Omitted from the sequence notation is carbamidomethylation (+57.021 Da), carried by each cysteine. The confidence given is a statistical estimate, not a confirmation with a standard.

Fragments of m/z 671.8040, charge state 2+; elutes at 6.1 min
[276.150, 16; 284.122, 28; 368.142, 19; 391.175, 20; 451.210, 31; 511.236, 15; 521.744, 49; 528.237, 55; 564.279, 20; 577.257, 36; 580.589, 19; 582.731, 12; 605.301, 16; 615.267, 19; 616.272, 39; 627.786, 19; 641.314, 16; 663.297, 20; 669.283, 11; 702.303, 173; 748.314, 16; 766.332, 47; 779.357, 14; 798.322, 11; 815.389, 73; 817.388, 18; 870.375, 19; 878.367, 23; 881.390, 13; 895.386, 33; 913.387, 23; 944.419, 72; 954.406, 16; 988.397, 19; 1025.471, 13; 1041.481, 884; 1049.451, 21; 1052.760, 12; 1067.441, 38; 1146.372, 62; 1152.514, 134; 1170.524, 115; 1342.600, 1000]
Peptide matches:
#1 ATEPEISSHDEK	99%
PTMs: none
Molecular formula: C55H87N15O24
Calculated monoisotopic mass: 1341.6048 Da
Share of listed intensity explained: 82%
Protein: Major facilitator superfamily (MFS) profile domain-containing protein (PDIGIT_LOCUS11142, A0A9W4UL78)
Species: Periconia digitata
Observed mass: 1341.593 Da
Residues whose order the peaks leave open: A1-T2, E11-K12
Peaks accounted for: 1342.600 -> p, 1041.481 -> y9, 702.303 -> y6, 1152.514 -> y10-H2O, 1170.524 -> y10, 815.389 -> b8, 944.419 -> y8, 528.237 -> b5, 577.257 -> y10-NH3++, 284.122 -> b3-H2O, 1049.451 -> b10-H2O, 391.175 -> y3, 663.297 -> p-NH3++, 627.786 -> y11-NH3++, 615.267 -> y5, 276.150 -> y2, 641.314 -> b6

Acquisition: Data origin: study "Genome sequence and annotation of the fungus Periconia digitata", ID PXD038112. The sample analysed here came from Periconia digitata. Experimental condition: strain: Y3 (CNCM I-4278); material: mycelium. The protein sample was treated with trypsin for digestion. Spectra from timsTOF Pro.